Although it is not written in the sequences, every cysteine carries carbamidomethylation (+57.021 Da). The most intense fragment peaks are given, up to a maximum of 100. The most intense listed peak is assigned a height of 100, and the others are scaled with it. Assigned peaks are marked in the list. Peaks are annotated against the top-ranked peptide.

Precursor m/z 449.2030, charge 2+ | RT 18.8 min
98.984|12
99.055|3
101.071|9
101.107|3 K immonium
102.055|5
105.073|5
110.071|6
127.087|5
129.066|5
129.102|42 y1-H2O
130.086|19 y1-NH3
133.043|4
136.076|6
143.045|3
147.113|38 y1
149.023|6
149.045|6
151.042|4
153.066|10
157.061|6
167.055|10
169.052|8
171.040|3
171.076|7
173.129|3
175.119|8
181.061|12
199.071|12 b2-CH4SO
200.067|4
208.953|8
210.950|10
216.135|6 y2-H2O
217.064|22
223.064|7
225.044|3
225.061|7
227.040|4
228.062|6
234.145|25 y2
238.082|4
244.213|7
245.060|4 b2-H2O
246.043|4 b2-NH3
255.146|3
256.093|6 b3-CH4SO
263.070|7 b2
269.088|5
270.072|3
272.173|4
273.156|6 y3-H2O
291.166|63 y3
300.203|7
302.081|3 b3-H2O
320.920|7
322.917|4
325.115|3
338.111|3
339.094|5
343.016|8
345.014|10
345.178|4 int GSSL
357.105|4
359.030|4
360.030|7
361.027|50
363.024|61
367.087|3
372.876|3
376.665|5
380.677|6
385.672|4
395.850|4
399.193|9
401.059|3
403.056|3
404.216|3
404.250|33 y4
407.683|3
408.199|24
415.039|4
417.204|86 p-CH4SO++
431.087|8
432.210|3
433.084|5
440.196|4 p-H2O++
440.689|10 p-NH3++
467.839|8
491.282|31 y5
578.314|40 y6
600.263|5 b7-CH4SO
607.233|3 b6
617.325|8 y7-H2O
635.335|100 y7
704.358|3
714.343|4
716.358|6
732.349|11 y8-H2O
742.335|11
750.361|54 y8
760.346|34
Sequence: M[+15.9949]N[+0.9840]GSSLGSK, probability 99%
Modified residues: oxidation on M1 and deamidation on N2 | Formula: C34H60N10O16S | Monoisotopic mass: 896.3909 Da | Matched intensity: 52% | Backbone bonds with an ion: 8 of 8 | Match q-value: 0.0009 | Observed mass: 896.391 Da | Residues whose order the peaks leave open: none

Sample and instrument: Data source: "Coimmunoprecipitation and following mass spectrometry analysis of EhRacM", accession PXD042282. Sample organism: Entamoeba histolytica HM-1:IMSS. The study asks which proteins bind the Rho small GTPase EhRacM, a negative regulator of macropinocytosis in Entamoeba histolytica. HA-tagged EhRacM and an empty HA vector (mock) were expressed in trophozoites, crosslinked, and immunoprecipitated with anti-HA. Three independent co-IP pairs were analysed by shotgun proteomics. Conditions of this sample: strain: HM-1:IMSS; material: trophozoites; genotype: empty vector (pEhEx-HA mock); treatment: DSP crosslinking; medium: BIS medium; extract: anti-HA co-immunoprecipitation eluate. The peptides result from digestion with trypsin. Instrument = Orbitrap Fusion Lumos.